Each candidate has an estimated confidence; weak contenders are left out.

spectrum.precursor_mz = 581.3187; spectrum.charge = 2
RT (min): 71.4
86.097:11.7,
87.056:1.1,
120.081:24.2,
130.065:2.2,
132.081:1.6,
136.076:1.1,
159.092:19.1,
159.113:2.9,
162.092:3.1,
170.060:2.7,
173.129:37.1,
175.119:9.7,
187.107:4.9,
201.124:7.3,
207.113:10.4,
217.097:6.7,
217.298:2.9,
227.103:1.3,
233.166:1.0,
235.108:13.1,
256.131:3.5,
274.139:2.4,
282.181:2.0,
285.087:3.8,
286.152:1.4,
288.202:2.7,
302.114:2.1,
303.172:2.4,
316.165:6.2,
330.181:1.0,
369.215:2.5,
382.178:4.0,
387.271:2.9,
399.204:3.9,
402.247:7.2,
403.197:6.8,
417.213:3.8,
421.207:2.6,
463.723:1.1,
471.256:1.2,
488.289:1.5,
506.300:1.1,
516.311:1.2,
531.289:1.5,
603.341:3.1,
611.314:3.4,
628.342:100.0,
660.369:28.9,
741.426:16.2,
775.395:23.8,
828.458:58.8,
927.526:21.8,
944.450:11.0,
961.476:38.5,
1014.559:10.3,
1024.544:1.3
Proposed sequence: FSVSLPEVQR [99%]
Modifications: none
Calculated mass: 1160.6190 Da
Mass error: +3.3 ppm
Explained intensity: 59%
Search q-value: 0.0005
Protein's organism: Homo sapiens
Residues the ladder does not order: V8-Q9
Annotated peaks: 86.097 imm. L/I | 120.081 imm. F | 159.113 internal-SV-CO | 175.119 y1 | 187.107 internal-SV | 207.113 a2 | 217.097 b2-H2O | 227.103 internal-PE | 235.108 b2 | 256.131 internal-SVS-H2O | 274.139 internal-SVS | 286.152 y2-NH3 | 316.165 b3-H2O | 402.247 y3 | 403.197 b4-H2O | 421.207 b4 | 531.289 y4 | 611.314 y5-NH3 | 628.342 y5 | 741.426 y6 | 828.458 y7 | 927.526 y8 | 1014.559 y9
Further peaks fit a co-eluting peptide: SIWDGSEVLR [z=2] - 201.124 b2 | 288.202 y2 | 387.271 y3 | 516.311 y4 | 660.369 y6 | 775.395 y7 | 961.476 y8

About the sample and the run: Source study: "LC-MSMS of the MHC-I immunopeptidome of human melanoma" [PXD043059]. Sample: Homo sapiens. Sample conditions: extract: MHC class I immunoprecipitated peptides. These peptides were analyzed without prior protease digestion. Instrument used: orbitrap.